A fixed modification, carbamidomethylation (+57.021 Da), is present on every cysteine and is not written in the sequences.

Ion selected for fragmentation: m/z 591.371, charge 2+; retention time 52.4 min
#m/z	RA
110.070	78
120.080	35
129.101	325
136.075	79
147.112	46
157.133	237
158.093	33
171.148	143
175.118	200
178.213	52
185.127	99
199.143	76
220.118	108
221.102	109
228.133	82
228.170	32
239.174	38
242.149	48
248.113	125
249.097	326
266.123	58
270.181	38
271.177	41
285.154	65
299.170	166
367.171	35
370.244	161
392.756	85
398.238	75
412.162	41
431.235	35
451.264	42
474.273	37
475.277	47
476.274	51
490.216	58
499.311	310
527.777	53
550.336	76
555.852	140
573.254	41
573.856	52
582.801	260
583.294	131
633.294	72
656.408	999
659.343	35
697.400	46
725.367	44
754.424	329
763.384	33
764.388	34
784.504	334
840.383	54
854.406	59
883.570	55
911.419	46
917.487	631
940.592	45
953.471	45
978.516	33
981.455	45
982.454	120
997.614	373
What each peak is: 175.12: y1, 656.41: y6, 784.50: y7, 392.76: y7²⁺, 883.57: y8, 940.59: y9, 997.61: y10, 499.31: y10²⁺, 555.85: y11²⁺, 185.13: b2, 242.15: b3, 299.17: b4, 398.24: b5, 158.09: y1-NH3, 157.13: a2, 271.18: a4, 370.24: a5, 228.13: internal LGG, 228.17: internal VK
Suggested sequence: ALGGVKPAVLTR (99%)
PTMs: none
Elemental formula: C53H96N16O14
Matched intensity: 45%
Cleavages seen: 7 of 11
Protein match: Band 3 anion transport protein (SLC4A1, P02730)
Position in protein: 169-180
Taxon: Homo sapiens

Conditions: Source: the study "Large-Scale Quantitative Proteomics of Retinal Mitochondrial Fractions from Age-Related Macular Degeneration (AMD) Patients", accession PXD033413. The sample was obtained from Homo sapiens. Digestion was done with trypsin. Run on Orbitrap Fusion Lumos.